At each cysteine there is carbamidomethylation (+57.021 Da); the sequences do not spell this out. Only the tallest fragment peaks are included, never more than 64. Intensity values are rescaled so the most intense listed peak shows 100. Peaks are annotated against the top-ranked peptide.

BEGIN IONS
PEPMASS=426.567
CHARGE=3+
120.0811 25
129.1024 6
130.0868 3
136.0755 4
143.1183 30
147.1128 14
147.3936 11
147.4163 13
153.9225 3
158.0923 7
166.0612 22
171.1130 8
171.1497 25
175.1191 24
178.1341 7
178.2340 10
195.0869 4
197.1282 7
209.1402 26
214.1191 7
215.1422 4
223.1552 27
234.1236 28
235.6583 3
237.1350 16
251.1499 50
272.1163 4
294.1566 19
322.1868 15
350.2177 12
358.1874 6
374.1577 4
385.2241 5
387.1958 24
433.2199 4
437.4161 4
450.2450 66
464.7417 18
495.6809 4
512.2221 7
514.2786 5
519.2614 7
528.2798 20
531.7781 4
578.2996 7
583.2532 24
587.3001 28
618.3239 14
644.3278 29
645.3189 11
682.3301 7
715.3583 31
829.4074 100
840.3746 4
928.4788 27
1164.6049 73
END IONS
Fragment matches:
  829.4074 y7
  1164.6049 y10
  450.2450 y3
  251.1499 b2
  715.3583 y6
  644.3278 y5
  587.3001 y4
  223.1552 a2
  928.4788 y8
  209.1402 int(HV-28)
  120.0811 imm(F)
  175.1191 y1
  294.1566 y4^2
  464.7417 y8^2
  237.1350 int(HV)
  322.1868 y2
  350.2177 b3
  158.0923 y1-17
  214.1191 int(VN)
  358.1874 y6^2
  514.2786 y9^2
  195.0869 int(GH)
  433.2199 y3-17
Call: LHVVNAGHQFR
How sure: 0.99
Calculated mass: 1276.6789 Da
Explained intensity: 64%
Protein match: GMP synthase (glutamine-hydrolyzing) (LOC113499351, A0A7E5W4L0)
Stretches of unproven order: none

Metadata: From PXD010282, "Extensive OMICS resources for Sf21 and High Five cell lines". Organisms in this study: Spodoptera frugiperda and Trichoplusia ni. Sample details: strain: High Five; material: cells; extract: tryptic peptides, high pH reversed-phase prefractionated; method: MaxQuant Andromeda peak list, HCD FTMS. Protease for the digest: trypsin. Fragment peaks have been charge-reduced to 1+ wherever their charge could be determined.